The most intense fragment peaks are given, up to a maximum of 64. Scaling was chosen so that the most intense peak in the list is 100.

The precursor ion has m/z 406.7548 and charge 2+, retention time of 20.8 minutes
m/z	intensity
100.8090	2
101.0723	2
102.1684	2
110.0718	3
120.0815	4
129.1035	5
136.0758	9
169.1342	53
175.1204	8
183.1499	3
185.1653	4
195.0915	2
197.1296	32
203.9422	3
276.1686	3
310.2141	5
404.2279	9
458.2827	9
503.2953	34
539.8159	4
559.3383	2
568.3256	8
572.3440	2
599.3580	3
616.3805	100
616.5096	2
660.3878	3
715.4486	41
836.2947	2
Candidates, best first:
1) PVIVQTR	near certain, 99%
Chemical formula: C36H65N11O10 | Calculated monoisotopic mass: 811.4916 Da | Error: +4.3 ppm | Intensity explained: 81% | Bond coverage: 6 of 6 | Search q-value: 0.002 | Cleavage: one end was not made by the enzyme
Annotated peaks: 101.0723 immonium Q; 169.1342 a2; 175.1204 y1; 197.1296 b2; 276.1686 y2; 310.2141 b3; 404.2279 y3; 503.2953 y4; 599.3580 y5-NH3; 616.3805 y5; 715.4486 y6

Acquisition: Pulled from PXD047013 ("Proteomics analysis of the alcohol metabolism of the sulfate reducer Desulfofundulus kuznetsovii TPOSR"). This one is from Desulfofundulus sp. TPOSR. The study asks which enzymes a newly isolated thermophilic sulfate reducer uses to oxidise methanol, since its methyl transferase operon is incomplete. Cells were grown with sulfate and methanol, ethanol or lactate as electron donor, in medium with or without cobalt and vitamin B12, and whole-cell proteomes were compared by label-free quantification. The proteins underwent trypsin digestion. Instrument and fragmentation method: Orbitrap Exploris 480, HCD.